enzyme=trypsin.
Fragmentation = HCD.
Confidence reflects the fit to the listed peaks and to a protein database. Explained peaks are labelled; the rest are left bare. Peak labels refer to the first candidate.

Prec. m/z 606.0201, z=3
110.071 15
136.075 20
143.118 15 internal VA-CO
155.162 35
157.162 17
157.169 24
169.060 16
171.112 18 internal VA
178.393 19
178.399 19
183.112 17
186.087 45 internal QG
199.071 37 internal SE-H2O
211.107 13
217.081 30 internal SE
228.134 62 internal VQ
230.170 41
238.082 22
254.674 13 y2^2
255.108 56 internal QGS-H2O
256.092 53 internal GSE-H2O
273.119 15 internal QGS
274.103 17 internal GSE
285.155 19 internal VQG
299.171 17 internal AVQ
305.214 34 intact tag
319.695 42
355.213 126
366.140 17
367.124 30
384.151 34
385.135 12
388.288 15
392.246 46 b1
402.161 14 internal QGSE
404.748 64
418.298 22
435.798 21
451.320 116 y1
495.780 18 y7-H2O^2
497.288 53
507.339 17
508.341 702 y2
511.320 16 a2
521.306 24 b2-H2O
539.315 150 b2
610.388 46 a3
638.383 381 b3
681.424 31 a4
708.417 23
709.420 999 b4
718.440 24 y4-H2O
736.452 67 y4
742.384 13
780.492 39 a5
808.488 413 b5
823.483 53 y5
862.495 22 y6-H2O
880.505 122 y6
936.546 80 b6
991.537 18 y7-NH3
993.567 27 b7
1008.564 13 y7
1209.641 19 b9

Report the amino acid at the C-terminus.
Lysine, i.e. K.

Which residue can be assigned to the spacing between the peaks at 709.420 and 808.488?
The match is valine (V): gap 99.068, residue mass 99.068.

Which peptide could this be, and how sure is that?
(+304.21)-SFVAVQGSEVGK(+304.21)
Assignment confidence: firm, 99%

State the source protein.
Myosin tail region-interacting protein MTI1 (BBC1, P47068), residues 62 to 73.

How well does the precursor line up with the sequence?
Expected m/z 606.0202; deviation -0.2 ppm.

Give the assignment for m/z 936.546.
m/z 936.546 = b6; the first 6 residues (SFVAVQ), charge 1+.

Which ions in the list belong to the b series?
b1, b2, b3, b4, b5, b6, b7 and b9.